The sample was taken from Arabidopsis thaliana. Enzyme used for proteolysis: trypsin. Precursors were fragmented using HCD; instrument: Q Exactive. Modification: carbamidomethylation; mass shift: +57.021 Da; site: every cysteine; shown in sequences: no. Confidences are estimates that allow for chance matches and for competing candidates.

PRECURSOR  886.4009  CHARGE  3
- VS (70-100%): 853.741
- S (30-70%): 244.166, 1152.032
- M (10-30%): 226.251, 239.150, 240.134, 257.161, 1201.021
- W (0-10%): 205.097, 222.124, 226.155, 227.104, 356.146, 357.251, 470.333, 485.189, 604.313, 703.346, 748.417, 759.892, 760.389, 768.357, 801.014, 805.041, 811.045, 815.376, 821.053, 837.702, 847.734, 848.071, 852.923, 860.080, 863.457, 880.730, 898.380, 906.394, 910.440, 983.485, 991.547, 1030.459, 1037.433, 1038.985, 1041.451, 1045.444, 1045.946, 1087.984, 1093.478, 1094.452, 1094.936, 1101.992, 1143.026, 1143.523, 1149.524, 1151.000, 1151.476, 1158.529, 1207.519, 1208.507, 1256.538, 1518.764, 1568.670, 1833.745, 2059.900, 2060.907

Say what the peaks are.
244.166 [y2]; 357.251 [y3]; 470.333 [y4]; 748.417 [y6]; 863.457 [y7]; 991.547 [y8]; 604.313 [y10++]; 1087.984 [y18++]; 1201.021 [y20++]; 801.014 [y20+++]; 257.161 [b2]; 1041.451 [b9]; 1207.519 [b20++]; 226.155 [y2-H2O]; 703.346 [y12-H3PO4++]; 1518.764 [y13-H3PO4]; 759.892 [y13-H3PO4++]; 852.923 [y15-H3PO4++]; 1038.985 [y18-H3PO4++]; 1152.032 [y20-H3PO4++]; 1256.538 [y21-NH3++]; 239.150 [b2-H2O]; 240.134 [b2-NH3]; 1568.670 [b14-H3PO4]; 906.394 [b16-H3PO4++]; 1045.444 [b18-H3PO4++]; 1101.992 [b19-H3PO4++]; 1158.529 [b20-H3PO4++]; 853.741 [precursor-H3PO4+++]; 880.730 [precursor-NH3+++]; 227.104 [int. PE]; 356.146 [int. PEE]; 485.189 [int. PEEE]; 760.389 [y13-H3PO4++ isotope]; 1045.946 [b18-H3PO4++ isotope]

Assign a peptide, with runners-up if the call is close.
KQPEEENGELS[Phospho]ESEKDYDLLPK
Probability correct: 90%
Runners-up: KQPEEENGELSES[Phospho]EKDYDLLPK 10%
The peaks do not settle the modification site.